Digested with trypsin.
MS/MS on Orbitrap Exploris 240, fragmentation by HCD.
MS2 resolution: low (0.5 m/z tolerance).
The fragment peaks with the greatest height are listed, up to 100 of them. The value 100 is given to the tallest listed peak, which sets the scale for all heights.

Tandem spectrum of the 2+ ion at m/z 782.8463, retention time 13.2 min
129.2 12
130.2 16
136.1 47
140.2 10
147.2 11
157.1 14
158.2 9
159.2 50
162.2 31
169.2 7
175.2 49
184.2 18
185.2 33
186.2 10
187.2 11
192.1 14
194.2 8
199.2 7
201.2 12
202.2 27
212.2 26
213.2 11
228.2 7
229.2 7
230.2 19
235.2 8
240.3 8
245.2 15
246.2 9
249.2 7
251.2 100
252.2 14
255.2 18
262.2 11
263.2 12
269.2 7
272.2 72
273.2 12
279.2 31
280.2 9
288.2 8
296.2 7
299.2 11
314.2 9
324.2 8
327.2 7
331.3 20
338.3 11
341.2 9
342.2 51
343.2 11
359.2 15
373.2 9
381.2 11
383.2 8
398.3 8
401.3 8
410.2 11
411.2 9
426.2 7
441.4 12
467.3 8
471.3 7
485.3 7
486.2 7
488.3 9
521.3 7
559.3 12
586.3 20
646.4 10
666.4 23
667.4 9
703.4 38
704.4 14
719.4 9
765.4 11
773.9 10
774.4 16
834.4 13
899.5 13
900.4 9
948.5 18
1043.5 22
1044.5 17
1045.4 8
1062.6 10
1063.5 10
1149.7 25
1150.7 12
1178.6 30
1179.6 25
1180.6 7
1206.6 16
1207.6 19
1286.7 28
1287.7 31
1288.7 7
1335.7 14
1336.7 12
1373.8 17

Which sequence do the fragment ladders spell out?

The neutral mass calculated from the precursor m/z 782.8463 and charge 2+ is 1563.678 Da.

y fragments, read from the C-terminus, starting with one water and one proton (19.018):
y1 175.2: +156.2 = R
y2 272.2: +97.0 = P
y3 401.3: +129.1 = E
y4 488.3: +87.0 = S
y5 559.3: +71.0 = A
y6 646.4: +87.1 = S
y7 703.4: +57.0 = G
y8 834.4: +131.0 = M
y9 948.5: +114.1 = N
y10 1062.6: +114.1 = N
y11 1149.7: +87.1 = S
y12 1335.7: +186.0 = W
What is left from the last y ion to MH+: 229.0 = tentatively D + N, or K/Q + T, order unknown

Putting the steps together: <gap 229.0>WSNNMGSASEPR. This is not a full sequence.

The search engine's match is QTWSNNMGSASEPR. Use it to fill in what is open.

229.0 = QT (calculated 229.106)
The peptide's calculated mass is 1563.674 Da.

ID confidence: 99%
Assignments: y1-H2O 157.1, imm(W) 159.2, y1 175.2, a2 202.2, b2-H2O 212.2, b2 230.2, y2-NH3 255.2, y2 272.2, y3-H2O 383.2, b3-H2O 398.3, y3 401.3, y4-NH3 471.3, b4-H2O 485.3, y4 488.3, y5 559.3, y6 646.4, y7 703.4, y7 iso1 704.4, precursor-H2O 2+ 773.9, y8 834.4, y9 948.5, y10 1062.6, y11 1149.7, y11 iso1 1150.7, y12 1335.7, y12 iso1 1336.7